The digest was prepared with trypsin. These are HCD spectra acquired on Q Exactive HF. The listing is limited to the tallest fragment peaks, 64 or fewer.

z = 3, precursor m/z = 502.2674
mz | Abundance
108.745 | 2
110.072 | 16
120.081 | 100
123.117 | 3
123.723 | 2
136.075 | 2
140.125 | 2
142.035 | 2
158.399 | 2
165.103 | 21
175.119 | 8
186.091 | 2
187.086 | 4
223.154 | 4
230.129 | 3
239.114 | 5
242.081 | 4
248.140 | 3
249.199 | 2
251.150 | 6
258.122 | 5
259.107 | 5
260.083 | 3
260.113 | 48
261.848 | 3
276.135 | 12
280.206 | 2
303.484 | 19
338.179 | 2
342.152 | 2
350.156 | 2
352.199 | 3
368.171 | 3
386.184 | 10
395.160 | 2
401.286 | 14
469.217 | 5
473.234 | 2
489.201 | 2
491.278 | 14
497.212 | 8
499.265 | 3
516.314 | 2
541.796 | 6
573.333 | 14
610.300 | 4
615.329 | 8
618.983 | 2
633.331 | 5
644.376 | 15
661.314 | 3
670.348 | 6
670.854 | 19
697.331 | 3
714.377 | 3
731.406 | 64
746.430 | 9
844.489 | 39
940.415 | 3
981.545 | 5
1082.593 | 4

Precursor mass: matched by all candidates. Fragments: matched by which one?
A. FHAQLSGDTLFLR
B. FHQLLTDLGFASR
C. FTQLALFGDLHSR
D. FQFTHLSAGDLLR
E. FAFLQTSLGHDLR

D, which is FQFTHLSAGDLLR. The counts of b and y ions that match are 1 for A, 1 for B, 1 for C, 14 for D and 1 for E.

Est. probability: 0.99
Fragment assignments: [(175.119, "y1"), (401.286, "y3"), (516.314, "y4"), (573.333, "y5"), (644.376, "y6"), (731.406, "y7"), (844.489, "y8"), (981.545, "y9"), (491.278, "y9²⁺"), (1082.593, "y10"), (541.796, "y10²⁺"), (615.329, "y11²⁺"), (276.135, "b2"), (661.314, "b5"), (714.377, "y7-NH3"), (670.348, "y12-H2O²⁺"), (670.854, "y12-NH3²⁺"), (258.122, "b2-H2O"), (259.107, "b2-NH3"), (248.140, "a2"), (223.154, "internal-HL-CO"), (239.114, "internal-TH"), (251.150, "internal-HL"), (352.199, "internal-THL"), (368.171, "internal-FTH-H2O"), (386.184, "internal-FTH"), (499.265, "internal-FTHL"), (110.072, "imm(H)"), (120.081, "imm(F)")]